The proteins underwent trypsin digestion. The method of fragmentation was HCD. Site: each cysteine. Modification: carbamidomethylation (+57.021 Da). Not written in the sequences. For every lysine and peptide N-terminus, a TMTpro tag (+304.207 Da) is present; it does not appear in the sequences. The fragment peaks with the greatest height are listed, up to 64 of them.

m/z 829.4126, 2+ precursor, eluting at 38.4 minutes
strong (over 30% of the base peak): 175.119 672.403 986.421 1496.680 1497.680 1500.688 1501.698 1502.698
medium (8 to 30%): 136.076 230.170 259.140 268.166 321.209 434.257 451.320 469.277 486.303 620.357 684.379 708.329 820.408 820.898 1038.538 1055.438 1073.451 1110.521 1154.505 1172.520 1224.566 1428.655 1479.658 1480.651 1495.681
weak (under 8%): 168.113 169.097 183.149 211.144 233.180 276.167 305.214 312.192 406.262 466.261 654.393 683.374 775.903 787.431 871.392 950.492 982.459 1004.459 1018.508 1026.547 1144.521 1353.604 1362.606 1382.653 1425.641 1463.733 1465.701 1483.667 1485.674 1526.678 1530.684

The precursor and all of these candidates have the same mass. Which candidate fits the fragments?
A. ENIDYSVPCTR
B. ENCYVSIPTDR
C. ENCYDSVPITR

Answer: C
The matched b and y ions number 6 for A, 8 for B and 15 for C.

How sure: confident
Labelled peaks:
Y immonium 136.076
y1 175.119
int PI-28 183.149
int PI 211.144
y2-17 259.140
y2 276.167
cleaved tag 305.214
int PIT 312.192
a1 406.262
b1 434.257
y4-17 469.277
y4 486.303
y6-18 654.393
y6 672.403
b3 708.329
y7 787.431
precursor-18^2 820.408
precursor-17^2 820.898
b4 871.392
y8 950.492
b5 986.421
b6-18 1055.438
b6 1073.451
y9 1110.521
a7 1144.521
b7-18 1154.505
b7 1172.520
y10 1224.566
b9 1382.653
b10-18 1465.701